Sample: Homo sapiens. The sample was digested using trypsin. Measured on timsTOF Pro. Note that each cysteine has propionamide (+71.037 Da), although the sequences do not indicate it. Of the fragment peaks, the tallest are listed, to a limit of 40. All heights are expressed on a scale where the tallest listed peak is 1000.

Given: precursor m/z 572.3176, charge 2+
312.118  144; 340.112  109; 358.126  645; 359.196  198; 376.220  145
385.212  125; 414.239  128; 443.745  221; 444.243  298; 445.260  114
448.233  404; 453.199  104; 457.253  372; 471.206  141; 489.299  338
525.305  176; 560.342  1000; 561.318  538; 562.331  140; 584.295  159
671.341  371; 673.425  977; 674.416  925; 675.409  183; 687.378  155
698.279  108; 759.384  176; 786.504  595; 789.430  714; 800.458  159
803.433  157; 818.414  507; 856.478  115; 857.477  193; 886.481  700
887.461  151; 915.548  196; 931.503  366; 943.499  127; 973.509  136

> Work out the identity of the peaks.
y3 (448.233), y4 (561.318), y6 (789.430), y7 (886.481), y7^2 (443.745), y8 (973.509)

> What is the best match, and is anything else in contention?
GLSPDLIVCR
Assignment confidence: confident
Also possible: -

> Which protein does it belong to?
CTP synthase 2 (CTPS2, Q9NRF8), residues 208 to 217.

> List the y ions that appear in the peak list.
y3, y4, y6, y7 and y8.

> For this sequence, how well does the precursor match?
A theoretical m/z of 572.3132 puts the error at +7.7 ppm.